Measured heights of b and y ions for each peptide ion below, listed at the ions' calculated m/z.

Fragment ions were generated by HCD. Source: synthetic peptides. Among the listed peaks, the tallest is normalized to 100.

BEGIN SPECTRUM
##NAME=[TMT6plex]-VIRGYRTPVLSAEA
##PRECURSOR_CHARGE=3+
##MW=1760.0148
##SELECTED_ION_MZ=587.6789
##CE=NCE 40
   ProductMz    Abundance          Ion
======================================
    219.0975         19.4           y2
    290.1347          5.6           y3
    299.7155         27.8        b3^2+
    328.2263          5.6        b4^2+
    329.2386         27.8           b1
    442.3227         13.9           b2
    487.8085         25.0        b6^2+
    538.3323         11.1        b7^2+
    586.8587         11.1        b8^2+
    598.4238          5.6           b3
    636.3929         55.5        b9^2+
    692.9349         38.9       b10^2+
    736.4510        100.0       b11^2+
    771.9695         22.2       b12^2+
    836.4908          8.3       b13^2+
   1163.6055          5.6          y11
END SPECTRUM

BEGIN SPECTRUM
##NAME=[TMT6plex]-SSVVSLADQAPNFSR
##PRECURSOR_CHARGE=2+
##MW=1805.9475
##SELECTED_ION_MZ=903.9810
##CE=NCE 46
   ProductMz    Abundance          Ion
======================================
    175.1190         46.0           y1
    262.1510         11.0           y2
    317.2022         51.0           b1
    404.2343        100.0           b2
    409.2194         10.0           y3
    503.3027         77.0           b3
    523.2623          4.0           y4
    602.3711         47.0           b4
    603.2991         22.0       y11^2+
    620.3151         23.0           y5
    689.4031         47.0           b5
    691.3522         11.0           y6
    802.4872          6.0           b6
    819.4108         35.0           y7
    873.5243          5.0           b7
    934.4377          3.0           y8
    988.5513         14.0           b8
   1116.6099          2.0           b9
   1118.5588          2.0          y10
   1205.5909          3.0          y11
   1304.6593          2.0          y12
END SPECTRUM

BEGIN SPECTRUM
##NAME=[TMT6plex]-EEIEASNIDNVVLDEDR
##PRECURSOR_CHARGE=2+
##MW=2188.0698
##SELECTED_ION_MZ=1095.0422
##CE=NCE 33
   ProductMz    Abundance          Ion
======================================
    175.1190         71.0           y1
    290.1459         32.0           y2
    359.2128         43.0           b1
    419.1885         84.0           y3
    488.2554        100.0           b2
    534.2155         14.0           y4
    601.3395         37.0           b3
    647.2995         14.0           y5
    730.3821         72.0           b4
    746.3679         14.0           y6
    801.4192         38.0           b5
    845.4363         10.0           y7
    888.4512         23.0           b6
    959.4792         90.0           y8
   1002.4941         34.0           b7
   1074.5062         14.0           y9
   1115.5781         14.0           b8
   1187.5902          8.0          y10
   1230.6051         35.0           b9
   1301.6332          9.0          y11
   1344.6481         21.0          b10
   1388.6652         19.0          y12
   1443.7164         11.0          b11
   1459.7023         27.0          y13
   1542.7849          5.0          b12
   1588.7449         15.0          y14
   1655.8689          1.0          b13
   1701.8290         10.0          y15
   1770.8959          4.0          b14
   1830.8716          7.0          y16
END SPECTRUM

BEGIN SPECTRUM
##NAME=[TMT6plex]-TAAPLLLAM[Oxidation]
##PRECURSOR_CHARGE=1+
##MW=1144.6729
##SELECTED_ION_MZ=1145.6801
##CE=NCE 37
   ProductMz    Abundance          Ion
======================================
    166.0532          3.0           y1
    237.0903          4.0           y2
    331.2179         21.0           b1
    350.1744          1.0           y3
    402.2550         62.0           b2
    473.2921        100.0           b3
    570.3448         16.0           b4
    673.3953          1.0           y6
    683.4290         53.0           b5
    796.5130         34.0           b6
    909.5970         11.0           b7
    980.6342          3.0           b8
END SPECTRUM

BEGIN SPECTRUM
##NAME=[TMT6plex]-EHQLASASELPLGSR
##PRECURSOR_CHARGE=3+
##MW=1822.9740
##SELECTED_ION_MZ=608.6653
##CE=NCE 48
   ProductMz    Abundance          Ion
======================================
    175.1190         21.0           y1
    248.6395         16.0        b2^2+
    262.1510          3.0           y2
    265.1583          2.0        y5^2+
    312.6688         88.0        b3^2+
    319.1725         10.0           y3
    359.2128         62.0           b1
    369.2108         15.0        b4^2+
    404.7294          6.0        b5^2+
    432.2565          9.0           y4
    448.2454          2.0        b6^2+
    496.2717        100.0           b2
    529.3093         31.0           y5
    624.3303         30.0           b3
    642.3933         11.0           y6
    737.4144         11.0           b4
    753.4117          1.0       b12^2+
    771.4359          4.0           y7
    808.4515          2.0           b5
    858.4680          6.0           y8
    929.5051          3.0           y9
   1016.5371          5.0          y10
   1087.5742          3.0          y11
END SPECTRUM

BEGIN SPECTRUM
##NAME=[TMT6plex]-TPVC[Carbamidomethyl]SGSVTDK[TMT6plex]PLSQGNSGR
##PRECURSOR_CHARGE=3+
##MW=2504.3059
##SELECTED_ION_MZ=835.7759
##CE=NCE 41
   ProductMz    Abundance          Ion
======================================
    175.1190         40.0           y1
    232.1404          9.0           y2
    319.1725         10.0           y3
    331.2179        100.0           b1
    433.2154          6.0           y4
    490.2368         23.0           y5
    527.3391         32.0           b3
    618.2954         13.0           y6
    636.8647         98.0       y10^2+
    687.3697         12.0           b4
    694.3782          5.0       y11^2+
    705.3275         29.0           y7
    744.9020          8.0       y12^2+
    774.4017          6.0           b5
    794.4362          5.0       y13^2+
    795.9317          9.0       b11^2+
    818.4115         13.0           y8
    831.4232         10.0           b6
    837.9523          4.0       y14^2+
    844.4581          3.0       b12^2+
    866.4630          6.0       y15^2+
    901.0001          4.0       b13^2+
    909.9790          5.0       y16^2+
    915.4643         86.0           y9
    918.4553         21.0           b7
    989.9943         14.0       y17^2+
   1017.5236          6.0           b8
   1039.5286          8.0       y18^2+
   1088.0549         15.0       y19^2+
   1233.5983         22.0          b10
   1272.7222         29.0          y10
   1387.7491          8.0          y11
   1488.7968         10.0          y12
END SPECTRUM

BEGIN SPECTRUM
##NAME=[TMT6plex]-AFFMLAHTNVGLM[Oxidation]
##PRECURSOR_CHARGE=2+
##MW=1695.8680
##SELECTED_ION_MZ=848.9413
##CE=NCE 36
   ProductMz    Abundance          Ion
======================================
    166.0532         34.0           y1
    279.1373         11.0           y2
    301.2073         20.0           b1
    336.1588          8.0           y3
    435.2272          7.0           y4
    448.2757         17.0           b2
    524.2860         50.0        b7^2+
    549.2701          2.0           y5
    574.8098         60.0        b8^2+
    595.3442         32.0           b3
    631.8313         57.0        b9^2+
    681.3655         26.0       b10^2+
    709.8762         40.0       b11^2+
    726.3846         63.0           b4
    766.4183          4.0       b12^2+
    787.3767          2.0           y7
    839.4687         62.0           b5
    910.5058        100.0           b6
   1047.5647          7.0           b7
   1148.6124          2.0           b8
   1262.6553          2.0           b9
END SPECTRUM

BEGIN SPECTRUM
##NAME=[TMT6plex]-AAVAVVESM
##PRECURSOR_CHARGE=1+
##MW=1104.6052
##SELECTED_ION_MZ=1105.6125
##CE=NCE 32
   ProductMz    Abundance          Ion
======================================
    301.2073         12.0           b1
    372.2444         32.0           b2
    471.3128         52.0           b3
    542.3500        100.0           b4
    641.4184         93.0           b5
    740.4868         44.0           b6
    869.5294         32.0           b7
    956.5614          9.0           b8
END SPECTRUM

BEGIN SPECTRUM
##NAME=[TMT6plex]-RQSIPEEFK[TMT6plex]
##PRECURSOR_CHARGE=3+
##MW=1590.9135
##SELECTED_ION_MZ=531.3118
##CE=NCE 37
   ProductMz    Abundance          Ion
======================================
    193.6393          7.0        b1^2+
    257.6686          9.0        b2^2+
    262.1757          5.0        y2^2+
    301.1846         92.0        b3^2+
    357.7266         32.0        b4^2+
    376.2757         65.0           y1
    386.2713         12.0           b1
    406.2530         22.0        b5^2+
    439.7447         43.0        y5^2+
    470.7743         53.0        b6^2+
    496.2867          2.0        y6^2+
    514.3299          3.0           b2
    523.3442         92.0           y2
    535.2956         45.0        b7^2+
    601.3619         25.0           b3
    608.8298          9.0        b8^2+
    652.3867         84.0           y3
    714.4460         42.0           b4
    781.4293         53.0           y4
    878.4821        100.0           y5
    940.5413          9.0           b6
    991.5662          4.0           y6
   1069.5840         10.0           b7
   1078.5981          2.0           y7
   1206.6567          1.0           y8
   1216.6523          2.0           b8
END SPECTRUM

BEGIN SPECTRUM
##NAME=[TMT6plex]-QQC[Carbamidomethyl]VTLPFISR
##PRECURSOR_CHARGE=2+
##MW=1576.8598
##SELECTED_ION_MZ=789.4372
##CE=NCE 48
   ProductMz    Abundance          Ion
======================================
    175.1190         84.2           y1
    262.1510         24.6           y2
    358.2288        100.0           b1
    417.2476          1.8        y7^2+
    486.2874         54.4           b2
    522.3035          3.5           y4
    619.3562         22.8           y5
    646.3180         49.1           b3
    732.4403          5.3           y6
    745.3864         22.8           b4
    833.4880          3.5           y7
    846.4341         22.8           b5
    932.5564          3.5           y8
    959.5182          5.3           b6
END SPECTRUM